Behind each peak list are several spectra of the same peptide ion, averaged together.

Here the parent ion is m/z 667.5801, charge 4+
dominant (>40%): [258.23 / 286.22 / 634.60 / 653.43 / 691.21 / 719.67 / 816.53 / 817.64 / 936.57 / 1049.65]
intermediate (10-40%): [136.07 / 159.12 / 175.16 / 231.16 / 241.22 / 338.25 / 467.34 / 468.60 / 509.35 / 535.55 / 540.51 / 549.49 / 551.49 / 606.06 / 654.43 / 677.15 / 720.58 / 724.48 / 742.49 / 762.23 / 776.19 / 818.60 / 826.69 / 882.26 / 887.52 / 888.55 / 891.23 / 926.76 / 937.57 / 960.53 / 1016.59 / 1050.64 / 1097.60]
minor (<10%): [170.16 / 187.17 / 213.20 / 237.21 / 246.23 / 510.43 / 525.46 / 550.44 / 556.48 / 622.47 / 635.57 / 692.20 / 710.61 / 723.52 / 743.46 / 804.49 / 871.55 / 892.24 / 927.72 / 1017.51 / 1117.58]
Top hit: RLGSAAADMSHIGLGITEAYWEYR
Confidence in the match: very high
Molecular formula: C118H179N33O36S | Calculated mass: 2666.2911 Da | Residues the ladder does not order: R1-A6, A7-D8, M9-S10
Explained peaks: {"immonium Y": 136.07, "immonium W": 159.12, "y1": 175.16, "y2": 338.25, "y3": 467.34, "b11²⁺": 549.49, "b17³⁺": 551.49, "b6": 556.48, "b12²⁺": 606.06, "b13²⁺": 634.60, "y4": 653.43, "y4 13C": 654.43, "b14²⁺": 691.21, "b15-H2O²⁺": 710.61, "b15²⁺": 719.67, "b8-H2O": 724.48, "b8": 742.49, "b8 13C": 743.46, "b16²⁺": 776.19, "y5": 816.53, "b17-H2O²⁺": 817.64, "b17²⁺": 826.69, "b18-H2O²⁺": 882.26, "y6": 887.52, "y6 13C": 888.55, "b18²⁺": 891.23, "b19²⁺": 926.76, "b10": 960.53, "y7": 1016.59, "y7 13C": 1017.51, "b11": 1097.60, "y8": 1117.58}

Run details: Organism of origin: Zea mays. Fragment ions were generated by HCD. Fragment masses are of low resolution, good to about 0.5 m/z.